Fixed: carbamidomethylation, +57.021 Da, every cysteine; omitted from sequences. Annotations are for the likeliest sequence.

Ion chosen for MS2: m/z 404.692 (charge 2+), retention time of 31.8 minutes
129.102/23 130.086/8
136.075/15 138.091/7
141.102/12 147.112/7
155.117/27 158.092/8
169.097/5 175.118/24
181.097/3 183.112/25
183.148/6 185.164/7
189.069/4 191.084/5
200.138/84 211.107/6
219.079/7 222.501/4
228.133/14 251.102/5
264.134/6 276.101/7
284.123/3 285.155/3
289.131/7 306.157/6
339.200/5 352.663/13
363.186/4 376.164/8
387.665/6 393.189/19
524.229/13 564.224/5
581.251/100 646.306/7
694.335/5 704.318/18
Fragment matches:
175.118: y_1
306.157: y_2
393.189: y_3
524.229: y_4
581.251: y_5
694.335: y_6
228.133: b_2
285.155: b_3
158.092: y_1-NH3
289.131: y_2-NH3
376.164: y_3-NH3
564.224: y_5-NH3
211.107: b_2-NH3
200.138: a_2
189.069: int(GM)
191.084: int(MS-CO)
219.079: int(MS)
276.101: int(GMS)
Assignment: NLGMSMR
Confidence: 0.99
PTMs: none | Chemical formula: C31H57N11O10S2 | Matched intensity: 60% | Bonds covered: 6 of 6 | Taxon: Mus musculus | Stretches of unproven order: none

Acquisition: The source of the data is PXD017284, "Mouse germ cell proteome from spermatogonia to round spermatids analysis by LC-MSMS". The material is from Mus musculus. Recorded for this sample: material: male germ cells; fraction: fraction 4. Peptides were produced with trypsin as the protease. The measurements used Q Exactive HF as the mass spectrometer and HCD for fragmentation.